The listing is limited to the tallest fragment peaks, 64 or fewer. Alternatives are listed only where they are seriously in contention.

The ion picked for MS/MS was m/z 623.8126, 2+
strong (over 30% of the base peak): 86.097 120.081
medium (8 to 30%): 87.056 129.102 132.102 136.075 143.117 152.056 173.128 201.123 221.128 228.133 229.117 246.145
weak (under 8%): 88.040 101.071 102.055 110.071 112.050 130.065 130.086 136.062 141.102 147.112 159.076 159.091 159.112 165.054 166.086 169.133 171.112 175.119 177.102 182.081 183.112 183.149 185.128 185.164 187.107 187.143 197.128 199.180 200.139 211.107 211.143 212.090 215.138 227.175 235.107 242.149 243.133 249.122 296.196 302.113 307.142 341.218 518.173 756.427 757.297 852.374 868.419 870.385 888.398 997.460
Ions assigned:
132.10  y1 +L
246.15  y2 +N
171.11  b2 +GL
228.13  b3 +G
888.40  b9
229.12  y2-NH3
341.22  y3-H2O
757.30  b8-H2O
870.39  b9-H2O
143.12  a2
200.14  a3
159.08  internal-GT
173.13  internal-SI-CO
183.11  internal-SI-H2O
199.18  internal-IL-CO
201.12  internal-SI
227.18  internal-IL
86.10  L/I immonium
87.06  N immonium
88.04  D immonium
102.06  E immonium
Top hit: GLGTDEDSILNL, probability 0.70
Precursor neutral mass: 1245.611 Da

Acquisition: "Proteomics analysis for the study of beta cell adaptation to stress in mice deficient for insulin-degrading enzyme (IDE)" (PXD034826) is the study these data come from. The sample comes from Mus musculus. The study asks how deficiency of insulin-degrading enzyme (IDE) affects protein homeostasis and the unfolded protein response in pancreatic beta cells. Islets from three IDE knockout and three wild-type non-obese diabetic (NOD) mice were compared by label-free proteomics, each sample injected three times. Sample conditions: strain: NOD; material: pancreatic islets. The proteins were cleaved with trypsin. These spectra were measured on timsTOF. Note that fragments of known charge are reported as if singly charged.